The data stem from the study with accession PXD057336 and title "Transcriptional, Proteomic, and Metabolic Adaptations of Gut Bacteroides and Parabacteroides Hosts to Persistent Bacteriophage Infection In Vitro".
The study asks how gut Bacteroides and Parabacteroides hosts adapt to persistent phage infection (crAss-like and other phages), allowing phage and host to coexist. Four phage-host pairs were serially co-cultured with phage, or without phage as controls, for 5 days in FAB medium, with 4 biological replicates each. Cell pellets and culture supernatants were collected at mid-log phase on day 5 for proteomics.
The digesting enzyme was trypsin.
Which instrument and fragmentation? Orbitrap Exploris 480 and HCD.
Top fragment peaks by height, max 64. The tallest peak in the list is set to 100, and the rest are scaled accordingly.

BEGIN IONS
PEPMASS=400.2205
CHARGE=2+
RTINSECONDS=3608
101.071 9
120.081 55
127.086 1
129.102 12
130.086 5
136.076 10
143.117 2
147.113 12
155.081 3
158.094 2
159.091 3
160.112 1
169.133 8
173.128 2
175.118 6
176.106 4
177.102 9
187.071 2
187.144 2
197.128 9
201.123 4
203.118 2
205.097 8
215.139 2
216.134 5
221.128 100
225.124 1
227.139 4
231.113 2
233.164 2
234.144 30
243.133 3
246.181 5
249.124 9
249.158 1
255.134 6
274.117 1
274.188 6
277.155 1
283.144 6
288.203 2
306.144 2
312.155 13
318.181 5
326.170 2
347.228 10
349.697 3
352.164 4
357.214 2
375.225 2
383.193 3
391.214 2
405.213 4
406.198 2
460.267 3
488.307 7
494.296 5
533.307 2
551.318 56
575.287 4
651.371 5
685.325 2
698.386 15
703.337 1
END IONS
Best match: TFGFISK 0.99
PTMs: none | Molecular formula: C39H58N8O10 | Monoisotopic mass: 798.4276 Da | Precursor mass error: -1.4 ppm | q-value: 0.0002 | Precursor neutral mass: 798.426 Da | Order taken from the database: none
What each peak is: 147.113 is y1, 234.144 is y2, 347.228 is y3, 494.296 is y4, 551.318 is y5, 698.386 is y6, 349.697 is y6(2+), 249.124 is b2, 306.144 is b3, 129.102 is y1-18, 130.086 is y1-17, 216.134 is y2-18, 533.307 is y5-18, 231.113 is b2-18, 221.128 is a2, 391.214 is p-18(2+), 173.128 is int. IS-28, 177.102 is int. FG-28, 201.123 is int. IS, 205.097 is int. FG, 318.181 is int. GFI, 352.164 is int. FGF, 405.213 is int. GFIS, 120.081 is imm. F